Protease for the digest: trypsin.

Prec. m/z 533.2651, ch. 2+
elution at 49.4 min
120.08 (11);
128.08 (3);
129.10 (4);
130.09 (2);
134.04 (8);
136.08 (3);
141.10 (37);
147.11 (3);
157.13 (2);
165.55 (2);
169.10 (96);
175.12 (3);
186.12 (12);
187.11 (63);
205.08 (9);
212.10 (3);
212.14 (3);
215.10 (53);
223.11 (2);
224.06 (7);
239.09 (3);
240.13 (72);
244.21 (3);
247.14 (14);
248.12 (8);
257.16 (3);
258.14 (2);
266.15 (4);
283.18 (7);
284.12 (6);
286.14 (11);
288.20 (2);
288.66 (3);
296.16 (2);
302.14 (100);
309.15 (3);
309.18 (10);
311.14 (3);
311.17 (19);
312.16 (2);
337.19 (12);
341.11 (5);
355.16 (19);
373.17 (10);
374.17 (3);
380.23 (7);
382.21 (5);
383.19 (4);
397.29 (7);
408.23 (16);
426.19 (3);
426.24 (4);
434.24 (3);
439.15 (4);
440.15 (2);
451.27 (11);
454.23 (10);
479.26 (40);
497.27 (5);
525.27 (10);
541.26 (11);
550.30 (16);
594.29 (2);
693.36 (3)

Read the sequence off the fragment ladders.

Converting the precursor at m/z 533.2651 (2+) to neutral mass gives 1064.516 Da.

Series: y; read from: C-terminus; start: water plus a proton (19.018):
y1 134.04: +115.02 = D
y2 205.08: +71.04 = A
y3 302.14: +97.06 = P
y4 373.17: +71.03 = A
y6 541.26: +168.09 = maybe A + P; order not shown
MH+ exceeds the last y ion by 524.26, corresponding to a gap that this step does not resolve

b-ion series, N-terminus onward, starting at 1.007 (a proton):
b2 215.10: +214.09 = maybe D + V; order not shown
b3 286.14: +71.04 = A
b4 383.19: +97.05 = P
b5 454.23: +71.04 = A
b6 525.27: +71.04 = A
b8 693.36: +168.09 = maybe A + P; order not shown

Combined: [214.09 Da]APAA[168.09 Da]APAD. These steps give only the mass of each gap.

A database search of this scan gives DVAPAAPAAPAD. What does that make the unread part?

DV weighs 214.095, for the gap of 214.09.
PA weighs 168.090, for the gap of 168.09.
Its calculated mass is 1064.514 Da, and the precursor gives 1064.516.

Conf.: very strong, 99%
Fragment annotation:
134.04,y_1
187.11,a_2
205.08,y_2
215.10,b_2
240.13,internal APA
258.14,a_3
284.12,y_3-H2O
286.14,b_3
302.14,y_3
311.17,internal APAA
337.19,internal PAAP
355.16,y_4-H2O
373.17,y_4
383.19,b_4
408.23,internal PAAPA
454.23,b_5
479.26,internal PAAPAA
497.27,a_6
525.27,b_6
541.26,y_6
594.29,y_7-H2O
693.36,b_8